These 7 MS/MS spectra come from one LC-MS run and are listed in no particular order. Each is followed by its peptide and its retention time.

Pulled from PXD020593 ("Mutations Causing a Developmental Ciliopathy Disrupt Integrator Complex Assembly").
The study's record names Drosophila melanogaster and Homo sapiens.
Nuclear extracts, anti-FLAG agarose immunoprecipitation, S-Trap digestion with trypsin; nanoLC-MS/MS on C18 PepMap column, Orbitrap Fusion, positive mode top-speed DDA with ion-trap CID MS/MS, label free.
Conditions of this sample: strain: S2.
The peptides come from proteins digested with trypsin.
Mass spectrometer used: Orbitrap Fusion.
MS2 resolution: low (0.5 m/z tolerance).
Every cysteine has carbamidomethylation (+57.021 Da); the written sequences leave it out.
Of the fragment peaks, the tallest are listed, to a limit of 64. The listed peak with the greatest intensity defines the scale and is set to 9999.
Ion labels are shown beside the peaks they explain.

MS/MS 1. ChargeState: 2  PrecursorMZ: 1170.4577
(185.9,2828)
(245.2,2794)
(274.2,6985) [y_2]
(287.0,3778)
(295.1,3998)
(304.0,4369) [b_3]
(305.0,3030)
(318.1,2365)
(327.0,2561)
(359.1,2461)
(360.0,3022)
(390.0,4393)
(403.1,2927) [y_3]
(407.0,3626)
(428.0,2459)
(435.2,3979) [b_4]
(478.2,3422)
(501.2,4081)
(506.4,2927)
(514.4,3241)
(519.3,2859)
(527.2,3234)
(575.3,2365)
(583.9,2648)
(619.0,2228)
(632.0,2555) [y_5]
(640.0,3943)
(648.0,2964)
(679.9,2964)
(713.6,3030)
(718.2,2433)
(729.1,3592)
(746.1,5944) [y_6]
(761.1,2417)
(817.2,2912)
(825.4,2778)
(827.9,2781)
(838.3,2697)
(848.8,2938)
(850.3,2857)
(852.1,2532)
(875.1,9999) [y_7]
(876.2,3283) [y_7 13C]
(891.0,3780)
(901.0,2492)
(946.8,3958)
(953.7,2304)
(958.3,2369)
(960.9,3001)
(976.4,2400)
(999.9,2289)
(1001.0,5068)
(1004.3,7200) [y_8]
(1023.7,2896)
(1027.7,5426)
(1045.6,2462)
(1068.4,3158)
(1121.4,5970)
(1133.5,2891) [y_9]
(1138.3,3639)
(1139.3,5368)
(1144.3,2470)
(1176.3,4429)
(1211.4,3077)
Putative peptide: TSDMANLDDEDEEENNDEVR (0.99)
Elution time: 18.1 minutes

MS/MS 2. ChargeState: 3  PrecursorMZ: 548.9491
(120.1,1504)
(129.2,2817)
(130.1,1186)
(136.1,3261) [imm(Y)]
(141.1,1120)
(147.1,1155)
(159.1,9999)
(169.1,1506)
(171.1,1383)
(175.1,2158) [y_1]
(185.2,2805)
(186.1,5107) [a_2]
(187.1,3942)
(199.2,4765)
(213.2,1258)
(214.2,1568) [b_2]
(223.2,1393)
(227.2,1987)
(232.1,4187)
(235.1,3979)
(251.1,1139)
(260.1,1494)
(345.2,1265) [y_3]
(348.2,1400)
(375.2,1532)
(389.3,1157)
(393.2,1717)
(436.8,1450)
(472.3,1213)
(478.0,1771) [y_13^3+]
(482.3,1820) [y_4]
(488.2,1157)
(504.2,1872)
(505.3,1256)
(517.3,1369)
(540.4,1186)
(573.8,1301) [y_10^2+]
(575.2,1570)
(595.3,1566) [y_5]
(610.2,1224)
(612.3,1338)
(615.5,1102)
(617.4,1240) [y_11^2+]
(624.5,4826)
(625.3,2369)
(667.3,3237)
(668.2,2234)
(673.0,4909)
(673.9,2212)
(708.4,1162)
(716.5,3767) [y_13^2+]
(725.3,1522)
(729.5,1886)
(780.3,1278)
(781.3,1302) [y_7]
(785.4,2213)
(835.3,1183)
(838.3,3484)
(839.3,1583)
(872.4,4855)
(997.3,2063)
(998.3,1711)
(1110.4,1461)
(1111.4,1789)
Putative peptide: NVPTSSDYSVIHGLR (0.99)
Elution time: 19.7 minutes

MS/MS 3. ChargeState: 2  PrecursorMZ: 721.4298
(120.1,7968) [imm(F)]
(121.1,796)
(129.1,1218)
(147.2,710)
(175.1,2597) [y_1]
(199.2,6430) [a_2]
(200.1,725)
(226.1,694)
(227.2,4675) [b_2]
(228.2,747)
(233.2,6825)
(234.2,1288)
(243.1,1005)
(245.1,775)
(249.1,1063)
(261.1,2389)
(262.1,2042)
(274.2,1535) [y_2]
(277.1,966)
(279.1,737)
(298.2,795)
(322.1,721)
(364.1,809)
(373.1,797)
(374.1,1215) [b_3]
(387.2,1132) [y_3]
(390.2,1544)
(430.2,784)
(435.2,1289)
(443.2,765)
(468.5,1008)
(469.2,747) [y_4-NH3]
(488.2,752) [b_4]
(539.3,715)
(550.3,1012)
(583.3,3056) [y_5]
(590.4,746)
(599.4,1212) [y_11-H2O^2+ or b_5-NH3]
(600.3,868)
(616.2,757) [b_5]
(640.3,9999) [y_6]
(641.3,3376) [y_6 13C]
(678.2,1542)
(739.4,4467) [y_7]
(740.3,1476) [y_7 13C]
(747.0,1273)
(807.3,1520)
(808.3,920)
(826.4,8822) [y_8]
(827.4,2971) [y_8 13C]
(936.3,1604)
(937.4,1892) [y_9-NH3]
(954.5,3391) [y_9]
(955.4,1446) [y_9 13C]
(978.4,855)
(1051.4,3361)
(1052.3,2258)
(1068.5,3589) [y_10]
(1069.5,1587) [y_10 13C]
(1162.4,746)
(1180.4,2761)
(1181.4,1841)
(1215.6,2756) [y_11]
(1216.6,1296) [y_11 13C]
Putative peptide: LIFNQSVGPVIVR (0.99)
Elution time: 27.1 minutes

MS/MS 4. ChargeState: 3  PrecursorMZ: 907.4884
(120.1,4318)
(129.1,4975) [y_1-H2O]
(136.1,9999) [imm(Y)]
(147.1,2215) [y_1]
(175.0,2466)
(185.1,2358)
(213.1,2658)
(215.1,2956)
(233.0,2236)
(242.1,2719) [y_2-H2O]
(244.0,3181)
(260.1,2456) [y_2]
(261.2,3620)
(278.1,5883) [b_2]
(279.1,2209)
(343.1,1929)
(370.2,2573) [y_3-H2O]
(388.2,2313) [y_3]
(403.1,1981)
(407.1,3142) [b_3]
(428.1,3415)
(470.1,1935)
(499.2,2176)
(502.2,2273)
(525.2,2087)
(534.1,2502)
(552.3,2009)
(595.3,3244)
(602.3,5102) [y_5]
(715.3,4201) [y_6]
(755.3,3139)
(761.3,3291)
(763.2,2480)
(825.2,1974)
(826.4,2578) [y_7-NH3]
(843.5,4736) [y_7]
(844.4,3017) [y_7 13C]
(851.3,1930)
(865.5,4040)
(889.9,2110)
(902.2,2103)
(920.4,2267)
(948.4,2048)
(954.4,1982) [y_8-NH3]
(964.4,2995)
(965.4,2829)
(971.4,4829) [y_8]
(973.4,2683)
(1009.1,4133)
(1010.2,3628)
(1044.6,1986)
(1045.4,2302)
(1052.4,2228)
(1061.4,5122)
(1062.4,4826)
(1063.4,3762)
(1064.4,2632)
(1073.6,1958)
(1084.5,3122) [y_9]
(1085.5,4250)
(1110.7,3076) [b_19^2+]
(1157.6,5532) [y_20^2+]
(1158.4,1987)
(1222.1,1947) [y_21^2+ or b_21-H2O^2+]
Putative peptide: YNEPDSQIYKDALVLQQLTLQLK (0.99)
Elution time: 35.2 minutes

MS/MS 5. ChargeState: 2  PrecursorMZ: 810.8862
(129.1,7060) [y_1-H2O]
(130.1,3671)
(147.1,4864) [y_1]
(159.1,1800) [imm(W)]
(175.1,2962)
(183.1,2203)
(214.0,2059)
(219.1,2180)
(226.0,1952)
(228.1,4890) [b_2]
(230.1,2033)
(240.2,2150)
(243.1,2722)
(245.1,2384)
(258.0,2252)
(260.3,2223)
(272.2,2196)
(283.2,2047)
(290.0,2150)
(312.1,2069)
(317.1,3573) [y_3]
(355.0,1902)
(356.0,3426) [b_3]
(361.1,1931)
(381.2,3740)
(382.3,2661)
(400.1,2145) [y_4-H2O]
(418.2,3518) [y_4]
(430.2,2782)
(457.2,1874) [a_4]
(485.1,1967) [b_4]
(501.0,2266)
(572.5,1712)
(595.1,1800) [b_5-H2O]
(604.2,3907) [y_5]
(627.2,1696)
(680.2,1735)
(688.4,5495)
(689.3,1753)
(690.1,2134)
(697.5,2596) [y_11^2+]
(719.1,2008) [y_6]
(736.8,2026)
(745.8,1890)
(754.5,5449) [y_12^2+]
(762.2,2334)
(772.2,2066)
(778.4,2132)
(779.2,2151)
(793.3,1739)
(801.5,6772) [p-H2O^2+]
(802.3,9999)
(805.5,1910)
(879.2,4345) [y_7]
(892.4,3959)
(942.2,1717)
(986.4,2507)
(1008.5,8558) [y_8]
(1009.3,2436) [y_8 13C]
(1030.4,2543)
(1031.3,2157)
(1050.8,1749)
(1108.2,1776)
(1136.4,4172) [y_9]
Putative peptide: LNQEKECDWTGLK (0.99)
Elution time: 15.6 minutes

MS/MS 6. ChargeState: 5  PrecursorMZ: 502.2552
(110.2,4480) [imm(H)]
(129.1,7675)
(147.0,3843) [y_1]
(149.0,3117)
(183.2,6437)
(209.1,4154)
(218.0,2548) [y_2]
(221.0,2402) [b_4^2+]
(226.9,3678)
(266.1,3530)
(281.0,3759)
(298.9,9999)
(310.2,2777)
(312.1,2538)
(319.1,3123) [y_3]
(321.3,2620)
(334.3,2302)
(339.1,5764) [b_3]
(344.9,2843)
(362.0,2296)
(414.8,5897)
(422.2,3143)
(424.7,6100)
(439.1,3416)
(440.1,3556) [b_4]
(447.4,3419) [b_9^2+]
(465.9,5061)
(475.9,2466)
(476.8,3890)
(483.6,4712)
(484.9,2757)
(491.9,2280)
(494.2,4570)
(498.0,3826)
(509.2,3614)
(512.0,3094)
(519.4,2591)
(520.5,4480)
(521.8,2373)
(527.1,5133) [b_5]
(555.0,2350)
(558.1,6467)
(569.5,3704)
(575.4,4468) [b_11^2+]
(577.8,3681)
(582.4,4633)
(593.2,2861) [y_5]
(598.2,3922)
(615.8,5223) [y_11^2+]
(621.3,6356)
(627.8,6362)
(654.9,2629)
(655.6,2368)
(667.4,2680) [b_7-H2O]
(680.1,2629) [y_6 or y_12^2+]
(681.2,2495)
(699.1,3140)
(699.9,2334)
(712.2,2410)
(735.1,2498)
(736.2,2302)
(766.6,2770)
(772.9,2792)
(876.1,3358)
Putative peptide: KPITSTGAHQQQDGQLHSHHTAK (0.99)
Elution time: 8.5 minutes

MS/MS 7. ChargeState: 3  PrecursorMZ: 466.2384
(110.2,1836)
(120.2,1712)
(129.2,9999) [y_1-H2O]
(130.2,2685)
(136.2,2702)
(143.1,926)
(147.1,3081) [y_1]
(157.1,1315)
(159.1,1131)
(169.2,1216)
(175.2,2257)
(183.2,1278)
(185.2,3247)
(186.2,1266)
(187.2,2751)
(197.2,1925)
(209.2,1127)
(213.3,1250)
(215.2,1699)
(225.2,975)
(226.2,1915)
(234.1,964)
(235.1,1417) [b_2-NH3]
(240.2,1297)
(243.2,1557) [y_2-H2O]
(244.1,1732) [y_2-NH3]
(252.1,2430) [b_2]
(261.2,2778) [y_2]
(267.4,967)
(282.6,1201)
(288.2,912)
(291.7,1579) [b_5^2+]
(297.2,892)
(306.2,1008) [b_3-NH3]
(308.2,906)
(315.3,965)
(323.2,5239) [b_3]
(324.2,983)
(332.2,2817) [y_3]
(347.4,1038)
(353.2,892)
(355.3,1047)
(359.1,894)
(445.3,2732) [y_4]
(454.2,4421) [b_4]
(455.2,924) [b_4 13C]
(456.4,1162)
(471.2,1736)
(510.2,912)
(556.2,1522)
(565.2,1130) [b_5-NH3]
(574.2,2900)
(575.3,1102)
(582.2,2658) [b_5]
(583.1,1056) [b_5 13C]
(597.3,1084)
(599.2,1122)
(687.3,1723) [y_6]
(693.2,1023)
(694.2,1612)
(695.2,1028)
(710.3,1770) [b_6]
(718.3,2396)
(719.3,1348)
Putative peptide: NHAMQQLEIANK (0.99)
Elution time: 13.7 minutes